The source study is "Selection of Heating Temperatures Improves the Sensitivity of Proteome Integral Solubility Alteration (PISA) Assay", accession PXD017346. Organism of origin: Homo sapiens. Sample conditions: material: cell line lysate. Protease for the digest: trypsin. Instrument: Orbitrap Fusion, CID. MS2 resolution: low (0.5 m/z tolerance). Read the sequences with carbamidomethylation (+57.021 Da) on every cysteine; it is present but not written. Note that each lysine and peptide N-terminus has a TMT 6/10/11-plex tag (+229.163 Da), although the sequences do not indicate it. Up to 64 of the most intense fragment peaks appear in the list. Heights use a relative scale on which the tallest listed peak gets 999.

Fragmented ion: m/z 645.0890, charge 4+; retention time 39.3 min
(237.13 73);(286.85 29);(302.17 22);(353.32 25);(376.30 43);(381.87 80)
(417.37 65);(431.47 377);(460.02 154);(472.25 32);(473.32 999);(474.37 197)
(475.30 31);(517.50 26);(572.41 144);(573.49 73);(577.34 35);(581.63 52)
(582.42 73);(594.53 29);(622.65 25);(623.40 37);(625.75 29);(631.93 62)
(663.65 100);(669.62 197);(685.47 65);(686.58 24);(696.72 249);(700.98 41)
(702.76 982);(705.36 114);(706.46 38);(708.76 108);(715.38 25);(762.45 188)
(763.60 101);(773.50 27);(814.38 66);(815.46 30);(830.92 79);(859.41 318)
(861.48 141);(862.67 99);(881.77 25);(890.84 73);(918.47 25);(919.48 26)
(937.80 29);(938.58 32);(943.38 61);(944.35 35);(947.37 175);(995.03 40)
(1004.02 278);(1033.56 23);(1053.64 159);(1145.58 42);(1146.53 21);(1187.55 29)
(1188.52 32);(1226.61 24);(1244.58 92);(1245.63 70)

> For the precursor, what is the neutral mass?
The neutral mass is 2576.327 Da, from (m/z − 1.00728) × 4.

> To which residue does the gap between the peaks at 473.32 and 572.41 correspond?
The gap is 99.09, which matches valine (V), residue mass 99.07.

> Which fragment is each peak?
y2 2+ at 237.13 | y3 2+ at 286.85 | y1 at 376.30 | b5 2+ at 381.87 | b6 2+ at 431.47 | b7 2+ at 460.02 | y2 at 473.32 | y2 iso1 at 474.37 | y3 at 572.41 | y3 iso1 at 573.49 | b3 at 577.34 | y4 at 685.47 | y4 iso1 at 686.58 | b4 at 705.36 | b4 iso1 at 706.46 | y10 2+ at 708.76 | b5 at 762.45 | b5 iso1 at 763.60 | y13 2+ at 859.41 | b6 at 861.48 | b6 iso1 at 862.67 | b7 at 918.47 | b15 2+ at 947.37 | b8 at 1033.56 | b9-NH3 at 1145.58 | b9-NH3 iso1 at 1146.53

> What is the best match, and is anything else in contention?
VTFQGVGDEEDEDEIIVPK
Estimated confidence: near certain, 99%

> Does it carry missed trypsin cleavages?
No missed cleavages.

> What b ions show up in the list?
b3, b4, b5, b6, b7, b8 and b15.

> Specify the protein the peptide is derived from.
CD2 antigen cytoplasmic tail-binding protein 2 (CD2BP2, O95400), residues 6 to 24.

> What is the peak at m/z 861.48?
You are looking at b6 at m/z 861.48, which corresponds to the first 6 residues (VTFQGV), charge 1+.